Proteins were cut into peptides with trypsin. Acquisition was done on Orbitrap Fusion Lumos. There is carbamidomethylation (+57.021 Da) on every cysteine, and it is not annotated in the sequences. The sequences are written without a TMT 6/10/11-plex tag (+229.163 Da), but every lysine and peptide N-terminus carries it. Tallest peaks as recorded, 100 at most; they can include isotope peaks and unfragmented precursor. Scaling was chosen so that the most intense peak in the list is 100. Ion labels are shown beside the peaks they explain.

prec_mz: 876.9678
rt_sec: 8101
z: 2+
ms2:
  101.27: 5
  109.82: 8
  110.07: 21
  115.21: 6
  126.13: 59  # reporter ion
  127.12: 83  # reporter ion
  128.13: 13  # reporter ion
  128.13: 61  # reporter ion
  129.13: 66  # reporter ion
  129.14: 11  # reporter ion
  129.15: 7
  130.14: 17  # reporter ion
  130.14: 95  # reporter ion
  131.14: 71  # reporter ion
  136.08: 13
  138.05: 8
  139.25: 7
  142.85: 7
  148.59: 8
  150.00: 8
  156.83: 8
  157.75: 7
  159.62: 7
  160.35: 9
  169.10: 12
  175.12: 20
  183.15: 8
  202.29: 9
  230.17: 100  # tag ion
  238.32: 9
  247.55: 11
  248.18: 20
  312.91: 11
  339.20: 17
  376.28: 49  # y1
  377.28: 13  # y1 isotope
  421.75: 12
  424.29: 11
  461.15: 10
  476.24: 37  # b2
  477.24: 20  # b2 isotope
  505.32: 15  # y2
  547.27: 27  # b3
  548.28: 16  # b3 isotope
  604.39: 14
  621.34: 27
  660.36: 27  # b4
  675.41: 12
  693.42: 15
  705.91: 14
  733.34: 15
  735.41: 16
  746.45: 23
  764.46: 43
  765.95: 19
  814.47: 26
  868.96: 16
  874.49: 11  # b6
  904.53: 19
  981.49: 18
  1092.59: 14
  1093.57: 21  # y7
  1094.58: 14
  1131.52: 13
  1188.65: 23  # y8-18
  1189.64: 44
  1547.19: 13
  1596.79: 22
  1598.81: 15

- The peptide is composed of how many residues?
  It has 11 residues.

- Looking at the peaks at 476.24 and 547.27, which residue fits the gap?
  A difference of 71.03 is observed; it matches alanine (A), residue mass 71.04.

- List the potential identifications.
  #1 MDAILTNMEEK: 99%

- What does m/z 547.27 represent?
  Peak m/z 547.27 -> b3: the first 3 residues (MDA), charge 1+.

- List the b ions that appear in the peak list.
  b2, b3, b4 and b6.

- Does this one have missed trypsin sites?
  No, none.